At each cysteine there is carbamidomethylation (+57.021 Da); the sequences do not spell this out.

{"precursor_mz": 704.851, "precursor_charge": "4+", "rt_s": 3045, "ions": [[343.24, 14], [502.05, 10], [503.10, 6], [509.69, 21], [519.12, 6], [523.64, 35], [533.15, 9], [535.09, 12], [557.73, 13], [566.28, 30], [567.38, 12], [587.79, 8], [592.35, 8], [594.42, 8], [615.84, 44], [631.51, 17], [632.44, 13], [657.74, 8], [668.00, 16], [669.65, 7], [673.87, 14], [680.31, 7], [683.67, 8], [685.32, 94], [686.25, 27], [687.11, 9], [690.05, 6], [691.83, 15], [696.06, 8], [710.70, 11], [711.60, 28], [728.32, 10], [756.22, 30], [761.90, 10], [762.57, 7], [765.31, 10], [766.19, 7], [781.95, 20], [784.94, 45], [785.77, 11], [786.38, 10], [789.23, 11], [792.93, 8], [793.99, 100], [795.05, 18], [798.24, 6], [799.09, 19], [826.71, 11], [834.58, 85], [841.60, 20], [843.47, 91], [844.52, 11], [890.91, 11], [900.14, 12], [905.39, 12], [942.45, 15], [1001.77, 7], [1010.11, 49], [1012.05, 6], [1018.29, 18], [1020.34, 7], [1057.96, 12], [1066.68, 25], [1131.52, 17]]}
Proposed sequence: YLQQPDCLLVGTNMDNRLPLENGR [secure, 99%]
PTMs: only the fixed ones
Calculated mass: 2815.3745 Da
Matched intensity: 54%
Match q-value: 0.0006
Protein match: Glycerol-3-phosphate phosphatase (Pgp, Q8CHP8)
Position in protein: 187-210
Taxon: Mus musculus
Matched peaks: y6++ (343.24); b4+ (533.15); y10++ (592.35); b10++ (615.84); y6+ (685.32); y6+ isotope (686.25); b6-NH3+ (728.32); y13++ (765.31); y14-H2O++ (784.94); y14++ (793.99); y7+ (798.24); y15-H2O++ (834.58); y15++ (843.47); y16++ (900.14); b7+ (905.39); b17++ (1010.11); b8+ (1018.29); b18++ (1066.68); b9+ (1131.52)

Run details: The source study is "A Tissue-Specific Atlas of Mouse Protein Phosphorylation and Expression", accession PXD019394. organism=Mus musculus. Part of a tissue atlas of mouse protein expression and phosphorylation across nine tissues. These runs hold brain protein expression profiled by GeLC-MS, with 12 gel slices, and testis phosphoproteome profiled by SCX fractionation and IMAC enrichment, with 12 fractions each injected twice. Conditions of this sample: run type: fraction series; material: testis; extract: phosphopeptides, SCX-IMAC enrichment; fraction: 9. The peptides come from proteins digested with trypsin. Instrument: LTQ Orbitrap; fragmentation: CID. Fragment masses are of low resolution, good to about 0.5 m/z.